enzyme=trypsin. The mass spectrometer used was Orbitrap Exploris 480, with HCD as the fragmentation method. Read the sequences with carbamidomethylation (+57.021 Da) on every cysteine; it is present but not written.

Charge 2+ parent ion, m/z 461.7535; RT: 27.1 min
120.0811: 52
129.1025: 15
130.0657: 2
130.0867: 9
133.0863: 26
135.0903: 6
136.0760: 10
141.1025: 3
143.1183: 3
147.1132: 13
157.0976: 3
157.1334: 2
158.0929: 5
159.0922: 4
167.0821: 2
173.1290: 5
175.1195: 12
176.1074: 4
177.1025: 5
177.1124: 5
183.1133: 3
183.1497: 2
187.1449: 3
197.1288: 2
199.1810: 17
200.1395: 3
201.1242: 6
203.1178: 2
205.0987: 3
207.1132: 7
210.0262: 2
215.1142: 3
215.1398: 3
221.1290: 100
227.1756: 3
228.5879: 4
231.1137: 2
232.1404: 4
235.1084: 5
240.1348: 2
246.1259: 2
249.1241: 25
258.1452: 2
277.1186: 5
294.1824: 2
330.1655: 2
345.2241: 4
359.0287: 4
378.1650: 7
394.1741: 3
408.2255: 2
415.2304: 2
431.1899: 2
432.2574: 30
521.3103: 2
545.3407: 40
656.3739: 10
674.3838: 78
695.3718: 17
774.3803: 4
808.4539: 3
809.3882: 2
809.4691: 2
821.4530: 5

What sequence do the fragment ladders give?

Charge 2+ and m/z 461.7535 put the neutral mass of the precursor at 921.492 Da.

With water plus a proton (19.018) as the starting point, the y ladder from the C-terminus reads:
y1 175.1195: +156.1017 = R
y2 232.1404: +57.0209 = G
y3 345.2241: +113.0837 = L/I
y4 432.2574: +87.0333 = S
y5 545.3407: +113.0833 = L/I
y6 674.3838: +129.0431 = E
y7 821.4530: +147.0692 = F
Gap between the last y ion and the whole peptide (MH+): 101.05 = T

b series, N-terminal end first, starting from the mass of a proton (1.007):
b2 249.1241: +248.1168 = perhaps F + T (order unknown)
b3 378.1650: +129.0409 = E

For the matched peptide, TFEISIGR, the calculated mass is 921.492 Da. Note that the steps do not separate L from I.

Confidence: confident
Ion assignments: 175.1195 [y1], 232.1404 [y2], 345.2241 [y3], 432.2574 [y4], 545.3407 [y5], 674.3838 [y6], 821.4530 [y7], 249.1241 [b2], 378.1650 [b3], 158.0929 [y1-NH3], 215.1142 [y2-NH3], 415.2304 [y4-NH3], 656.3739 [y6-H2O], 231.1137 [b2-H2O], 221.1290 [a2], 173.1290 [int IS-CO], 183.1133 [int IS-H2O], 201.1242 [int IS], 240.1348 [int SIG-H2O], 258.1452 [int SIG], 277.1186 [int FE], 330.1655 [int EIS], 120.0811 [F immonium]